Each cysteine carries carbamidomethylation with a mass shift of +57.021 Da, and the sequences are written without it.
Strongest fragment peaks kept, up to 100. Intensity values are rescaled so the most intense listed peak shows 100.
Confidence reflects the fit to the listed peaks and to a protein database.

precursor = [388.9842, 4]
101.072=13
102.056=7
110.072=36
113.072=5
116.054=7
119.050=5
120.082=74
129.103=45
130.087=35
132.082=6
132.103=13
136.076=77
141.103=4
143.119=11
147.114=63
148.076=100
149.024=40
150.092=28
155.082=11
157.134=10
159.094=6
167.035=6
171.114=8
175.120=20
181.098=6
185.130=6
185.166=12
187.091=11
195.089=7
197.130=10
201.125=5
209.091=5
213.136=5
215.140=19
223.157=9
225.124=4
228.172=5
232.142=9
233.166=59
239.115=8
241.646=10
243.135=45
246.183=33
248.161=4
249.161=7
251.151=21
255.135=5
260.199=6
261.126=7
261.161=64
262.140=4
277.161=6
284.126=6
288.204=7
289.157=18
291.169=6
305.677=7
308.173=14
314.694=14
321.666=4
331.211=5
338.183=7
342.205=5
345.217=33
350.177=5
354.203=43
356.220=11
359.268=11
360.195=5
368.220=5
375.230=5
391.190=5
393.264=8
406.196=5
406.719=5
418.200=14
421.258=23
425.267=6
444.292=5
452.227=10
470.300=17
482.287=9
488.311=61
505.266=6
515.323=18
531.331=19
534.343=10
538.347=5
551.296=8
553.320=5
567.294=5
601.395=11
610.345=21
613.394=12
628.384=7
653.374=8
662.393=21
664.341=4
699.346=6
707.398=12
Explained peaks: 175.120 y1 +R, 232.142 y2 +G, 482.287 y4 +HL, 241.646 y4++, 553.320 y5 +A, 610.345 y6 +G, 305.677 y6++, 707.398 y7 +P, 354.203 y7++, 251.151 b2 +HL, 308.173 b3 +G, 421.258 b4 +L, 534.343 b5 +L, 223.157 a2, 393.264 a4, 101.072 imm. Q, 110.072 imm. H
Peptide: HLGLLQLAPGAHLGR (99%)
Matched intensity: 17%
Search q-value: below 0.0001
Protein: Large ribosomal subunit protein uL4 (RPL4B, A0A1D8PFV1)
Protein positions: 233-247
Taxon: Candida albicans
Order not fixed by the main ion series: H1-L2, Q6-A8, H12-L13

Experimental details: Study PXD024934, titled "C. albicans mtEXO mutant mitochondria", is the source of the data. Origin (species): Candida albicans. Sample conditions: material: isolated mitochondria; extract: FASP trypsin digest. The protease here was trypsin. The peptide ions were fragmented by HCD; the mass spectrometer was LTQ Orbitrap Elite.